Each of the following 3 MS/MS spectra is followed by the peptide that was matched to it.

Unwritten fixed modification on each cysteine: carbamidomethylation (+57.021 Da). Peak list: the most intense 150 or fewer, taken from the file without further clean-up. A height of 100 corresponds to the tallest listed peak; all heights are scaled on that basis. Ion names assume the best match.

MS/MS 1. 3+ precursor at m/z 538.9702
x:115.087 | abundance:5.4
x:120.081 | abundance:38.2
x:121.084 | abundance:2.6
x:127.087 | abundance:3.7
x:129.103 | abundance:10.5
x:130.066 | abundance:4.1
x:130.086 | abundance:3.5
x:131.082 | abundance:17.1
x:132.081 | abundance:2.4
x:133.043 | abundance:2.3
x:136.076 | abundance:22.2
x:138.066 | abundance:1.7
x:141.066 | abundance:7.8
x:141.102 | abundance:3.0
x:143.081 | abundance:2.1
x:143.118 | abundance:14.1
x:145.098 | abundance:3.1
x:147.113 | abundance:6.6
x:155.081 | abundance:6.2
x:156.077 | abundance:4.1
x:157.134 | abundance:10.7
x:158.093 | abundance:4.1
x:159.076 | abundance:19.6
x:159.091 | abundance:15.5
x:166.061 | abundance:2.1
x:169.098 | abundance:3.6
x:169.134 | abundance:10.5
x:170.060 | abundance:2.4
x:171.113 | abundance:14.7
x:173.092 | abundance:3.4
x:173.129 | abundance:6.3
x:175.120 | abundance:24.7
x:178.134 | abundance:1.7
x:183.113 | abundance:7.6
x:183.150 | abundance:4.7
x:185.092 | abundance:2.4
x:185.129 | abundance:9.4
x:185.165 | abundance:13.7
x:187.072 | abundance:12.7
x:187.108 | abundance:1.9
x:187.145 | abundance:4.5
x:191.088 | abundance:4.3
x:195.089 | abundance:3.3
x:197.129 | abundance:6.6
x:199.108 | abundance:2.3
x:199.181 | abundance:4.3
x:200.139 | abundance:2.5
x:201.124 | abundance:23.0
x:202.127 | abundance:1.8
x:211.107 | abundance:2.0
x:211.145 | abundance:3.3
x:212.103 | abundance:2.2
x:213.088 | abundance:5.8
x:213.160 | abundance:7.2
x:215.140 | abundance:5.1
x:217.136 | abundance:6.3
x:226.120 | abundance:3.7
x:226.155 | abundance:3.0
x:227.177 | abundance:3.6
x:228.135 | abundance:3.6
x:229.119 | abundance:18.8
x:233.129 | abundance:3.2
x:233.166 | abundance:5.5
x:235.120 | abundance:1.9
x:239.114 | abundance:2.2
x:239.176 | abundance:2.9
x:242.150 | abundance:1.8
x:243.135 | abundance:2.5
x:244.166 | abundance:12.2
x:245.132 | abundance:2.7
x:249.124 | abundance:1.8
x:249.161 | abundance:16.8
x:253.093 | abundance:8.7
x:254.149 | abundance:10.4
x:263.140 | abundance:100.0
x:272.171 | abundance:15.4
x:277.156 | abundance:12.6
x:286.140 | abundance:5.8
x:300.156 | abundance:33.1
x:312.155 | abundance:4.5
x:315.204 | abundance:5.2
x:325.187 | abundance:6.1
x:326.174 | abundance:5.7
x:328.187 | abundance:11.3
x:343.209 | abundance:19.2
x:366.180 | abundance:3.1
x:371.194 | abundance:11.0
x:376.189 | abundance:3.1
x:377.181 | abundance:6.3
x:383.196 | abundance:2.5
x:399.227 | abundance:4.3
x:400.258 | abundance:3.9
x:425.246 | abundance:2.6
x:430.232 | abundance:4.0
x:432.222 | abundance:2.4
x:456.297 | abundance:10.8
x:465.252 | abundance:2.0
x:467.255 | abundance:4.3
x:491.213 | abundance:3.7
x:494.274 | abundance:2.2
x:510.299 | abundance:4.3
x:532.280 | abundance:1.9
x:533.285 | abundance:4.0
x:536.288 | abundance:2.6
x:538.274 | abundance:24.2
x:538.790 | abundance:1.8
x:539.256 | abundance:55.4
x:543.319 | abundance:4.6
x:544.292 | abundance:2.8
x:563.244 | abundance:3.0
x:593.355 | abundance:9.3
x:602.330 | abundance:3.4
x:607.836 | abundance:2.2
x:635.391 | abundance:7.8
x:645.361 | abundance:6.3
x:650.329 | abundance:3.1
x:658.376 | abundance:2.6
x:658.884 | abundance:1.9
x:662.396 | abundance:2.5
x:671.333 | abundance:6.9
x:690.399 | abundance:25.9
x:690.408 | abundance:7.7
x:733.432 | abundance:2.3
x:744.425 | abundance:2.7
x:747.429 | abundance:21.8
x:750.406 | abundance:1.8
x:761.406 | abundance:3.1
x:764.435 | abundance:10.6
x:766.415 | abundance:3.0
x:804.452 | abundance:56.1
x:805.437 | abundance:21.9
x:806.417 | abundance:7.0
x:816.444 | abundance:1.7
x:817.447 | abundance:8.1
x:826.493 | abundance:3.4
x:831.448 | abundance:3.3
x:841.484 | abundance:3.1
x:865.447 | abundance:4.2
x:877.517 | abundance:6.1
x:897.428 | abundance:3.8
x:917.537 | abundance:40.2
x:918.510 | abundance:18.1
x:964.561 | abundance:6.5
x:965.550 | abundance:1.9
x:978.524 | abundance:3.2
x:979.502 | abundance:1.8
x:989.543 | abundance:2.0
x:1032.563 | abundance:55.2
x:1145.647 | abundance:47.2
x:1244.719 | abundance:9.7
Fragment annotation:
175.120,y1
272.171,y2
343.209,y3
456.297,y4
593.355,y5
690.408,y6
747.429,y7
804.452,y8
917.537,y9
1032.563,y10
1145.647,y11
1244.719,y12
658.376,y13^2
187.072,b2
300.156,b3
371.194,b4
158.093,y1-17
159.076,a2
212.103,internal GGP
228.135,internal LGG
286.140,internal DLG
325.187,internal LGGP
328.187,internal VLD
399.227,internal DLAV
Leading candidate: ADLAVLDLGGPHLAPR - high, 99%

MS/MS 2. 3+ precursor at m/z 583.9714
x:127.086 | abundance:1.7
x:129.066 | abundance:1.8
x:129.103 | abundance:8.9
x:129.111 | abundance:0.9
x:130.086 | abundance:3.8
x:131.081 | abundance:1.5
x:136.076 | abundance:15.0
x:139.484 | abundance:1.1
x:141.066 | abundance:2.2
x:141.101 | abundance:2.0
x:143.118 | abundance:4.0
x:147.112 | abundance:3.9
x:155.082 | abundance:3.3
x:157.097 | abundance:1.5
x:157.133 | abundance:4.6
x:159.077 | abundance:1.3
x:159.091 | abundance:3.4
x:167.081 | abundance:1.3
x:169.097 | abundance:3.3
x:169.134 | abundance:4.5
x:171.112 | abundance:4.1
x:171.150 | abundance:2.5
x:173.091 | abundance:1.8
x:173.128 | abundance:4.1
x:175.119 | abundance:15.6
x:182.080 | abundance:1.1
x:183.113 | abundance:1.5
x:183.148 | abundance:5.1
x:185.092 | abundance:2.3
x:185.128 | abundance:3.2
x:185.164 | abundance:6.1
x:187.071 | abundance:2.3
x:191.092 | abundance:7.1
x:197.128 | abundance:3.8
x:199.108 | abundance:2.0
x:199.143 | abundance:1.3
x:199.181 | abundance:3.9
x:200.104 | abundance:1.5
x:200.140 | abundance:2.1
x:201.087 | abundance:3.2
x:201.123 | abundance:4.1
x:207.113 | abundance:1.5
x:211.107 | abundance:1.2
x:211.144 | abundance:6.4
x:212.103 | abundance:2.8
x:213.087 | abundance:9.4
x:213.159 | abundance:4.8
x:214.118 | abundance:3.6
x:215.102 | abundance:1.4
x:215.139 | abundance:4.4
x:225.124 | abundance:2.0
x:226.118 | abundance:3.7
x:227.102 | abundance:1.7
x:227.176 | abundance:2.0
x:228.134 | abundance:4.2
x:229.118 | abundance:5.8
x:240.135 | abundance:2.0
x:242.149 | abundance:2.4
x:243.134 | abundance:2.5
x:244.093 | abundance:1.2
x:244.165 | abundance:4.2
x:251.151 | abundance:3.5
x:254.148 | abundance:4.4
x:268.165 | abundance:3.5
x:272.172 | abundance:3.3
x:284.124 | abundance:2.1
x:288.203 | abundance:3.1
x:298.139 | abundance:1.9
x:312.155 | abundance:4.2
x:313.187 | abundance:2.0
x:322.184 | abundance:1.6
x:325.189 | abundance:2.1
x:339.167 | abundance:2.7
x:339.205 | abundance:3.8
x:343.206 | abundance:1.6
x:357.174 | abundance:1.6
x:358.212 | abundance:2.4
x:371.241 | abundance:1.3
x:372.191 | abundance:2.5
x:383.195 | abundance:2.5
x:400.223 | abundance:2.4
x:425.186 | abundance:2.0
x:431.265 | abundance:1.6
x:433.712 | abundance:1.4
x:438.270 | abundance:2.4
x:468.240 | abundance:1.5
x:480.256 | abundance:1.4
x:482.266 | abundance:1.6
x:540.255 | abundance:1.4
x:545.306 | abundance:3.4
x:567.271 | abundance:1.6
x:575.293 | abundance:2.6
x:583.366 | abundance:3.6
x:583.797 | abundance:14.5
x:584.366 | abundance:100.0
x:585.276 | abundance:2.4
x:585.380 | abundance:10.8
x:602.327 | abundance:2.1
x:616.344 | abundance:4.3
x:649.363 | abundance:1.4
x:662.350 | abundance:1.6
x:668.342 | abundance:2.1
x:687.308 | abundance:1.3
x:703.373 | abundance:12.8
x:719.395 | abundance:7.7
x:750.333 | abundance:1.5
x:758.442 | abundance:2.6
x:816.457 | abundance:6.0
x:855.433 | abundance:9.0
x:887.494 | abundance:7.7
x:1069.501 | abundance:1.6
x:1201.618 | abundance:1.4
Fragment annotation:
175.119,y1
545.306,y4
616.344,y5
703.373,y6
816.457,y7
887.494,y8
750.333,b7
400.223,y3-17
136.076,immonium Y
Leading candidate: YGEDATLIALSAQLER - fairly high, 90%

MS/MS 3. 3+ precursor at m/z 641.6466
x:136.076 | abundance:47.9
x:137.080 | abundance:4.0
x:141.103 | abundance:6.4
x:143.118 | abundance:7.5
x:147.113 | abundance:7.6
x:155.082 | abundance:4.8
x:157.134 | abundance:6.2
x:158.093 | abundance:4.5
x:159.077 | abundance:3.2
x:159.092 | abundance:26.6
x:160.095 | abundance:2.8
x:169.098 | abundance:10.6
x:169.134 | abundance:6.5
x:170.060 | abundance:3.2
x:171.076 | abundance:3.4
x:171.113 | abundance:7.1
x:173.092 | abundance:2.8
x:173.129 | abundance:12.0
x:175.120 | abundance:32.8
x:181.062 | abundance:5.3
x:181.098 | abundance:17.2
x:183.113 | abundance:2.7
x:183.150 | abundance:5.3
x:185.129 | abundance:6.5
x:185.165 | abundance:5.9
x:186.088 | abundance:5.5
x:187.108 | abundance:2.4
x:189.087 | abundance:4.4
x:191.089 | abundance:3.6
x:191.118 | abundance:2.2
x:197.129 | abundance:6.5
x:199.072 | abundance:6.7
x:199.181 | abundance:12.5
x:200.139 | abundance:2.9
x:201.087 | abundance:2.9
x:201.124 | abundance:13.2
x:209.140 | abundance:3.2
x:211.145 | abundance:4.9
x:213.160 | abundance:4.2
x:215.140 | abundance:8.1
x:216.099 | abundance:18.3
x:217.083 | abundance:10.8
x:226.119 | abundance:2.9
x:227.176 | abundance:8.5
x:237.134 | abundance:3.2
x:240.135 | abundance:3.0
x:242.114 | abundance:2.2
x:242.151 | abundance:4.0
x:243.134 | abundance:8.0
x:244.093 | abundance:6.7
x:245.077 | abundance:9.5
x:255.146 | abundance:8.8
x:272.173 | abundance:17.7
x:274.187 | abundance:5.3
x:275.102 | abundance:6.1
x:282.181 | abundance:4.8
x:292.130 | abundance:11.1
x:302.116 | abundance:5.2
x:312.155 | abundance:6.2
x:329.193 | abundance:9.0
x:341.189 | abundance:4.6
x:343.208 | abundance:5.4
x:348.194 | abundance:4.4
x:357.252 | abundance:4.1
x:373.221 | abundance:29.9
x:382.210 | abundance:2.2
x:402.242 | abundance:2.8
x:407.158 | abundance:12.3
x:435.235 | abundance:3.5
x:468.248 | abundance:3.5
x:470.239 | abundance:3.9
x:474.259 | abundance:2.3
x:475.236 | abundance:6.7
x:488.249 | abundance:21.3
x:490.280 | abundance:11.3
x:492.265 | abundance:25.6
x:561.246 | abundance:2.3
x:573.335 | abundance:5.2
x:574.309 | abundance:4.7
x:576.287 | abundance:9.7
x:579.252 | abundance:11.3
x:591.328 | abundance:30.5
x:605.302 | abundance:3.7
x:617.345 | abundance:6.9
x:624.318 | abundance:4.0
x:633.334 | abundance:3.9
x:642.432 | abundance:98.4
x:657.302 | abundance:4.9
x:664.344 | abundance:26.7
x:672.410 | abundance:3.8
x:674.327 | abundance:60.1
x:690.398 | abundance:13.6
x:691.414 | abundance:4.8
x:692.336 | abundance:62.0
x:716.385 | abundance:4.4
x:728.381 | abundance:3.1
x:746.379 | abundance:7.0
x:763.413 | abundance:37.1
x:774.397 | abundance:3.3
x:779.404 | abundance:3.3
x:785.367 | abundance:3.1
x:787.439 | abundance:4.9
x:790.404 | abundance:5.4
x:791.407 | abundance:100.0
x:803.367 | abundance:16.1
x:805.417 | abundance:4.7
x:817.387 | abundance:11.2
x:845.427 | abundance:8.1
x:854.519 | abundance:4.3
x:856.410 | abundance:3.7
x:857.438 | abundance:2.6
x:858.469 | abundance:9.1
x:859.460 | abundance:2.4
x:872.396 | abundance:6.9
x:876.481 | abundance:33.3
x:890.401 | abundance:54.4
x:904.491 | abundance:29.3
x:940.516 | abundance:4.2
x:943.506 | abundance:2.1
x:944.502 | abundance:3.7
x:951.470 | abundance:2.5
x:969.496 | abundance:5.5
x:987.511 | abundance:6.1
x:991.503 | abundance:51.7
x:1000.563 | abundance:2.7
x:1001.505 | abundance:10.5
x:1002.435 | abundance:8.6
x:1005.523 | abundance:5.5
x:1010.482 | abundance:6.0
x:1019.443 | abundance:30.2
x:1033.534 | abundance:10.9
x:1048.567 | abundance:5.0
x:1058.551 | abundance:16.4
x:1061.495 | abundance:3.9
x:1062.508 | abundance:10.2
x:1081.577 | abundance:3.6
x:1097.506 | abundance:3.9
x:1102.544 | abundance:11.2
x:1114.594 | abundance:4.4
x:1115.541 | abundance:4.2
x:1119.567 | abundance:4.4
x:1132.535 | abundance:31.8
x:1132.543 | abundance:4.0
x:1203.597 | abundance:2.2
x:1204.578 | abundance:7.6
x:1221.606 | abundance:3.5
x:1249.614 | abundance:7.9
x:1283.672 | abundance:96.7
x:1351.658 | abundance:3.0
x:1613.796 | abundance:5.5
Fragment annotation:
175.120,y1
272.173,y2
373.221,y3
488.249,y4
674.327,y5
803.367,y6
890.401,y7
1019.443,y8
1132.535,y9
579.252,b5
692.336,b6
791.407,b7
904.491,b8
1033.534,b9
1249.614,b11
158.093,y1-17
255.146,y2-17
470.239,y4-18
657.302,y5-17
785.367,y6-18
872.396,y7-18
561.246,b5-18
1102.544,b10-18
817.387,b14-18^2
664.344,a6
763.413,a7
1221.606,a11
173.129,internal SL-28
183.113,internal SL-18
185.165,internal LV-28
189.087,internal ES-28
199.072,internal ES-18
201.124,internal SL
213.160,internal LV
215.140,internal LE-28
217.083,internal ES
243.134,internal LE
302.116,internal WD
136.076,immonium Y
159.092,immonium W
137.080,immonium Y M+1
160.095,immonium W M+1
Leading candidate: YRGDSLVLESEWDTPR - high, 99%

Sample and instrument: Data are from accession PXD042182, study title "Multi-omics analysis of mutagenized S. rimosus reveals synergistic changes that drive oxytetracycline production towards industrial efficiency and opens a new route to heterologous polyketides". Sample: Streptomyces rimosus subsp. rimosus. Digestion protease: trypsin. The data come from Q Exactive HF. Where isotope peaks gave a fragment's charge, it was converted to its singly charged m/z.